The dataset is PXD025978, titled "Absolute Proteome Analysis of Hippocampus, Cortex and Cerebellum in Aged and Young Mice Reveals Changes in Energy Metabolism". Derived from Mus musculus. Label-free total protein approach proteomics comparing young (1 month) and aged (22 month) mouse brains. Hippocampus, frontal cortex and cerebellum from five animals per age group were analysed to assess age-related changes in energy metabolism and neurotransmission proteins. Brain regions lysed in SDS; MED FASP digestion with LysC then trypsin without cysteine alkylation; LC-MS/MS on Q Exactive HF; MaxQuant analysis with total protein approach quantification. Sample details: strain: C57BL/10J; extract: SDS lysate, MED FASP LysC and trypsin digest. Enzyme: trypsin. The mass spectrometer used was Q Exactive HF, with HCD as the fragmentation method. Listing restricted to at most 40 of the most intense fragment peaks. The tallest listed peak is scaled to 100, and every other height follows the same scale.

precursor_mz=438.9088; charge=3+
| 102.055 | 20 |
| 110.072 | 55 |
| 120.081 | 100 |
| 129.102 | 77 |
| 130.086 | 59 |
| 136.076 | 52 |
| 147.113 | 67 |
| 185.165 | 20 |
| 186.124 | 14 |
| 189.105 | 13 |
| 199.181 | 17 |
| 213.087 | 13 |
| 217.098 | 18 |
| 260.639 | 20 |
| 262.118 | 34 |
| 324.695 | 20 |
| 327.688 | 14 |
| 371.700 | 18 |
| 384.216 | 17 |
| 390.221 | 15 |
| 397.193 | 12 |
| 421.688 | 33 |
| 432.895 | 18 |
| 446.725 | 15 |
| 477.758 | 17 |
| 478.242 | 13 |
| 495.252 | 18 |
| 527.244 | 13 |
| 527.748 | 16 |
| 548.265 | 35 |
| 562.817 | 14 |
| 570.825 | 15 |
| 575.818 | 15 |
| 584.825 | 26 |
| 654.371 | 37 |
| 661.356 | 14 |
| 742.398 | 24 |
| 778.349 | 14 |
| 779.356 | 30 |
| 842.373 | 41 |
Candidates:
#1 MRPYIHRLTAG, 0.70
Precursor neutral mass: 1313.705 Da
Fragment assignments:
ion	m/z
y6	654.371
y6²⁺	327.688
b4	548.265
b5	661.356
b7²⁺	477.758
b9²⁺	584.825
b9-H2O²⁺	575.818
immonium H	110.072
immonium Y	136.076